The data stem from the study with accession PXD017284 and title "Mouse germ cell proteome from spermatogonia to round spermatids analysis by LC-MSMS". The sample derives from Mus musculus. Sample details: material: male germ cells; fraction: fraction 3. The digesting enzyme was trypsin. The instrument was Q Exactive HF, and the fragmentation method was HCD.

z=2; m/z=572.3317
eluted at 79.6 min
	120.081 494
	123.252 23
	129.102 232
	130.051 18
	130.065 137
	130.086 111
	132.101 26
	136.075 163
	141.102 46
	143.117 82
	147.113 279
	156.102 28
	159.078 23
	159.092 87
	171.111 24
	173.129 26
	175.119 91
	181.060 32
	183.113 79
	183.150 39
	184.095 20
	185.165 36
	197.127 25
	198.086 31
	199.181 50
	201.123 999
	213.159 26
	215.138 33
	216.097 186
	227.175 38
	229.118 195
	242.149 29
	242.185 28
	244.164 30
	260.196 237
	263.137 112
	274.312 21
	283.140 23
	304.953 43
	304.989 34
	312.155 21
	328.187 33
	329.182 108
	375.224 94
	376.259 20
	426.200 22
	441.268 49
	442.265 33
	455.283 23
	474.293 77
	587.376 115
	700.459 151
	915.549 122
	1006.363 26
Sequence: DLSQILVDIK
Match probability: 0.50
Other candidates: DISQILVDIK 0.50
I/L variants: identical fragment masses.
Peak assignments (best match): [(129.102, "y1-18"), (130.086, "y1-17"), (147.113, "y1"), (185.165, "int(LV-28)"), (198.086, "int(SQ-18)"), (199.181, "int(IL-28)"), (201.123, "a2"), (213.159, "int(LV)"), (216.097, "int(SQ)"), (227.175, "int(IL)"), (229.118, "b2"), (242.149, "int(QI)"), (242.185, "y2-18"), (260.196, "y2"), (328.187, "int(LVD)"), (329.182, "int(LSQ)"), (375.224, "y3"), (426.200, "b4-18"), (441.268, "int(ILVD)"), (442.265, "int(LSQI)"), (474.293, "y4"), (587.376, "y5"), (700.459, "y6"), (915.549, "y8")]